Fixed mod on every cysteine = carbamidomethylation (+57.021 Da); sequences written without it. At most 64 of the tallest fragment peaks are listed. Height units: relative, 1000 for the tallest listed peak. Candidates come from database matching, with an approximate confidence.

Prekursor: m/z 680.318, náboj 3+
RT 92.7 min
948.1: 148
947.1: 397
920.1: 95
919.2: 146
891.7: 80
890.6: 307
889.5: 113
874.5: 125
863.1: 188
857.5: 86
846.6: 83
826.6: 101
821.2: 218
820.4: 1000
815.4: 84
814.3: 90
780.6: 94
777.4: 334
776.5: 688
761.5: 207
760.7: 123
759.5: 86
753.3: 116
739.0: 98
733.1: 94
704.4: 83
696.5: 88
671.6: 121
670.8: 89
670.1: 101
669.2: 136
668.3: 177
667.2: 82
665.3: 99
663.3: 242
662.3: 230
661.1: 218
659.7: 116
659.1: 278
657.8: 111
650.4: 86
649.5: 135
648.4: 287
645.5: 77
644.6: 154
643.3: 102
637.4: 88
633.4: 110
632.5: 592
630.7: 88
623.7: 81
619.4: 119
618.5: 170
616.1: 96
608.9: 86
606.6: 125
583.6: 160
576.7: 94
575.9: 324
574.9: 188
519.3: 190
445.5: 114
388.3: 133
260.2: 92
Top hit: AMKDEEK(+42.01)M(+15.99)ELQEMQLK
Estimated confidence: 45%
Next best: AMKDEEK(+42.01)M(+15.99)EIQEMQLK - 45%
Mass alone cannot separate the I and L versions.
Measured neutral mass: 2037.932 Da
What each peak is, taking the likeliest candidate:
  260.2 y2
  388.3 y3
  519.3 y4
  648.4 y5
  776.5 y6
  889.5 y7
  583.6 y9 2+
  668.3 y10 2+
  733.1 y11 2+
  919.2 y14 2+
  704.4 b6
  874.5 b7
  575.9 b9 2+
  632.5 b10 2+
  696.5 b11 2+
  826.6 b13 2+
  890.6 b14 2+
  947.1 b15 2+
  649.5 y5 13C
  777.4 y6 13C

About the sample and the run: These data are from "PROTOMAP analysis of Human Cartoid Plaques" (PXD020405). This one is from Homo sapiens. Sample details: material: carotid atherosclerotic plaque tissue; clinical group: carotid atherosclerosis; method: SDS-PAGE in-gel tryptic digest, label-free LC-MS/MS; fraction: gel band 14. Proteolysis was carried out with trypsin. Fragmentation: CID. Low-resolution MS/MS; allow 0.5 m/z on fragment masses.